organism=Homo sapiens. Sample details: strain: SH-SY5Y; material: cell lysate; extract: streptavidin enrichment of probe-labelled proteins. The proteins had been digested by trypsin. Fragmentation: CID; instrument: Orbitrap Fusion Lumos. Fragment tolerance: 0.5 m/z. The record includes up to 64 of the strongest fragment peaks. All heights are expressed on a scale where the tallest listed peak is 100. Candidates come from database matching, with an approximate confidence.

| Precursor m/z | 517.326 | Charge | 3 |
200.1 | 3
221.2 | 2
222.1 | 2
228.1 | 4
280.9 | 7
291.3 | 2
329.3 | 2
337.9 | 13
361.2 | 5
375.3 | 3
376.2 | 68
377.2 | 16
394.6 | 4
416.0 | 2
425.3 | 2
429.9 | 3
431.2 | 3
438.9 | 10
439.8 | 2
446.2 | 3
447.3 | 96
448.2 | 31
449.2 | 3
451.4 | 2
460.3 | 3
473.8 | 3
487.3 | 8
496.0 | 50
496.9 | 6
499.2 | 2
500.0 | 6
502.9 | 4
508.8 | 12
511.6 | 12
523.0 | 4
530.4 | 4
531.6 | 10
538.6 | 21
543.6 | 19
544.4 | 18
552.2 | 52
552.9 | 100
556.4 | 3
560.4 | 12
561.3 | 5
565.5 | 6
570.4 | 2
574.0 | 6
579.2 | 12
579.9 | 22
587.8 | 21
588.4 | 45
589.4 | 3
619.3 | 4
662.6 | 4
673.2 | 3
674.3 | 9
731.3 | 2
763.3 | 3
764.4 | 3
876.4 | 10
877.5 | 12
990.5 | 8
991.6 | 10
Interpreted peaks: 376.2 -> y1 +K(tmt); 447.3 -> y2 +A; 560.4 -> y3 +L; 674.3 -> y4 +N; 337.9 -> y4^2; 523.0 -> y8^2; 763.3 -> b8; 876.4 -> b9 +L; 438.9 -> b9^2; 990.5 -> b10 +N; 496.0 -> b10^2; 552.2 -> b11^2 +L; 587.8 -> b12^2 +A; 579.2 -> b12-H2O^2 or b12-NH3^2; 511.6 -> prec-H2O^3; 377.2 -> y1 M+1; 448.2 -> y2 M+1; 561.3 -> y3 M+1
Sequence: LIAHAGSLLNLAK(tmt) 99%
Chemical formula: C68[13C]4H125N18[15N]O18
Monoisotopic mass: 1548.9555 Da
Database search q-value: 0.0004
Source protein: Nucleolar protein 58 (NOP58, Q9Y2X3)
Location: 298-310